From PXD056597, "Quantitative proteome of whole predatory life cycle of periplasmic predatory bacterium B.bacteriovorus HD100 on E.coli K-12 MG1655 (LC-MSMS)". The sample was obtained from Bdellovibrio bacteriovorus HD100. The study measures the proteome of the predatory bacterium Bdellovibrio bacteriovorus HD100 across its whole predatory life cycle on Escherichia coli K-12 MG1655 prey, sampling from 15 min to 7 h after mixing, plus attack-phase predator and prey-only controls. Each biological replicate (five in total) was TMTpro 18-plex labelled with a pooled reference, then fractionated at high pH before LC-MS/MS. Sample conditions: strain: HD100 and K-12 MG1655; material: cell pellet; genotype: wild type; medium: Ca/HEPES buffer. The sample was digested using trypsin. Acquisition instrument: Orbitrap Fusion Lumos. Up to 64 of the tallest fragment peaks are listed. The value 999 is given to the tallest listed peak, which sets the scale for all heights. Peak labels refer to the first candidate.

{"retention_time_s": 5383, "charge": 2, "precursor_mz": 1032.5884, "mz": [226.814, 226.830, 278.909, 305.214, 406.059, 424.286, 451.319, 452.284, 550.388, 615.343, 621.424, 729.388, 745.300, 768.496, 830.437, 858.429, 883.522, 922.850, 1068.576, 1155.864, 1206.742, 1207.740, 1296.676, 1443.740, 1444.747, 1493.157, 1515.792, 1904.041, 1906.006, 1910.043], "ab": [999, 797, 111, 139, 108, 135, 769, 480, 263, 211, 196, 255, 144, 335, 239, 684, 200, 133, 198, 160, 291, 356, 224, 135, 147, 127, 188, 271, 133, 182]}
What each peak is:
ion	m/z
cleaved tag	305.21
a1	424.29
y1	451.32
b1	452.28
y2	550.39
b2	615.34
y3	621.42
b3	729.39
y4	768.50
a4	830.44
b4	858.43
y5	883.52
b6	1068.58
y8	1206.74
y8 13C	1207.74
b8	1296.68
b9	1443.74
b9 13C	1444.75
Interpretation: [TMTpro]-FYNEPLLDFAVK[TMTpro]
Match confidence: 0.99
Formula: C87[13C]14H152N16[15N]4O25
Monoisotopic mass: 2063.1589 Da
Precursor mass error: +1.6 ppm
Bond coverage: 10 of 11
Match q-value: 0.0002
Protein match: L-glutamate gamma-semialdehyde dehydrogenase (putA, Q6MNK1)
Protein positions: 463-474
Species: Bdellovibrio bacteriovorus
Observed mass: 2063.162 Da
Stretches of unproven order: P5-L6